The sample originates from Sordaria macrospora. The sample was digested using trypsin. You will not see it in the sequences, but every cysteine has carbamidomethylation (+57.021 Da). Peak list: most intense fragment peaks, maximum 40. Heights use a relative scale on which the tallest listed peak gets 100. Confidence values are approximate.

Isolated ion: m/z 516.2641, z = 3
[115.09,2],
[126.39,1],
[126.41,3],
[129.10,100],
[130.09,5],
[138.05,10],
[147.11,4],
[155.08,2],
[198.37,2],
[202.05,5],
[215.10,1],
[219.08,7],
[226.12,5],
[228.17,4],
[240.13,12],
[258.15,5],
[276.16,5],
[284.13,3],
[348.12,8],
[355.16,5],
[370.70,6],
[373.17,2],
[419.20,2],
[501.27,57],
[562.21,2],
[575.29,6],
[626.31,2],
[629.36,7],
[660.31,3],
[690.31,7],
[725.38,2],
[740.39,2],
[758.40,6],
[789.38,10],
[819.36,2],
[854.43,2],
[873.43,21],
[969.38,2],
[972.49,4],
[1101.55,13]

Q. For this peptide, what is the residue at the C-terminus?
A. Lysine (K).

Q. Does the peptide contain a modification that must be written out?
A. Yes, it is modified: oxidation on M4.

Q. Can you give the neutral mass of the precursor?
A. Applying (m/z − 1.00728) × 3 yields 1545.770 Da.

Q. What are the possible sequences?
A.
- VKAM[Oxidation]EVDEKPQEK - very strong

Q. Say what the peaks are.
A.
147.11,y(1)
276.16,y(2)
501.27,y(4)
629.36,y(5)
758.40,y(6)
873.43,y(7)
972.49,y(8)
1101.55,y(9)
660.31,y(11)^2+
228.17,b(2)
575.29,b(5)
789.38,b(7)
129.10,y(1)-H2O
130.09,y(1)-NH3
258.15,y(2)-H2O
740.39,y(6)-H2O
370.70,y(6)-H2O^2+
725.38,b(7)-CH4SO
215.10,int VD
219.08,int AM[Oxidation]
226.12,int PQ
348.12,int AM[Oxidation]E
355.16,int PQE
373.17,int DEK